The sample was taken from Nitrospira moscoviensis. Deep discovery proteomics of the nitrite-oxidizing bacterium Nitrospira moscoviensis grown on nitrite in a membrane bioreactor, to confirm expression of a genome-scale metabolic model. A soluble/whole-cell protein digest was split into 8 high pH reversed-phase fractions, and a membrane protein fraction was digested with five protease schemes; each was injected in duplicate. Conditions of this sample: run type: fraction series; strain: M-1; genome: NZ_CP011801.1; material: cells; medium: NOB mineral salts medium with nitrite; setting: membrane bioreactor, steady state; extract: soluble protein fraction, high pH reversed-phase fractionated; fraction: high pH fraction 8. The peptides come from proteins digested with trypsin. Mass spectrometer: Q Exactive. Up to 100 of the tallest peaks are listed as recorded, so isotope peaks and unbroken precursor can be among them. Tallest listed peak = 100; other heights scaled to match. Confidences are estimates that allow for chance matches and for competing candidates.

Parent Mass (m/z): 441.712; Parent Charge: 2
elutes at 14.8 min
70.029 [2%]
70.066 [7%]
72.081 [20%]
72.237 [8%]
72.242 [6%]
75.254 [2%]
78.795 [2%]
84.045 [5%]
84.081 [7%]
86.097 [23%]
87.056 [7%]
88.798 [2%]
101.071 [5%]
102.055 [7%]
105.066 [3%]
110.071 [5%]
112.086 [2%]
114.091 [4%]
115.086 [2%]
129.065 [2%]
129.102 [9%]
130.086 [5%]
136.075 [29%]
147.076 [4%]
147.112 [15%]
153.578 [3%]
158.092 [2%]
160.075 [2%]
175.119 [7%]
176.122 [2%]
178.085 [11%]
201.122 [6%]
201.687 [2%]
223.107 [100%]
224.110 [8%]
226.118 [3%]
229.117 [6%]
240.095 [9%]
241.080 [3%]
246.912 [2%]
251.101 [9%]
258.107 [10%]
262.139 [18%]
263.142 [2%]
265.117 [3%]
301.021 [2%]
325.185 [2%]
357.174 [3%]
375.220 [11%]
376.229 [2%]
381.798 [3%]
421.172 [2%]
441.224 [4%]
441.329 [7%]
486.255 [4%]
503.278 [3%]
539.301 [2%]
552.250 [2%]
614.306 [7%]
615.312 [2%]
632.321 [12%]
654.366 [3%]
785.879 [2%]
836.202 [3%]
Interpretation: SYEQIDK
Probability correct: 99%
Alternative assignments: none found
PTMs: none | Calculated mass: 881.4131 Da | Backbone bonds with an ion: 5 of 6 | From protein: Nif-specific regulatory protein NifA (nifA, A0A0K2GIZ6) | Residues: 167-173
Fragment ions: Imm-E-H2O (84.045) | Imm-K-NH3 (84.081) | Imm-L/I (86.097) | Imm-Q (101.071) | Imm-E (102.055) | y1-H2O (129.102) | y1-NH3 (130.086) | Imm-Y (136.075) | y1 (147.112) | internal ID-CO (201.122) | a2 (223.107) | a2 iso1 (224.110) | internal ID (229.117) | internal EQ-H2O (240.095) | b2 (251.101) | internal EQ (258.107) | y2 (262.139) | y2 iso1 (263.142) | internal QID (357.174) | y3 (375.220) | internal YEQ (421.172) | y4-NH3 (486.255) | y4 (503.278) | y5-H2O (614.306) | y5-H2O iso1 (615.312) | y5 (632.321)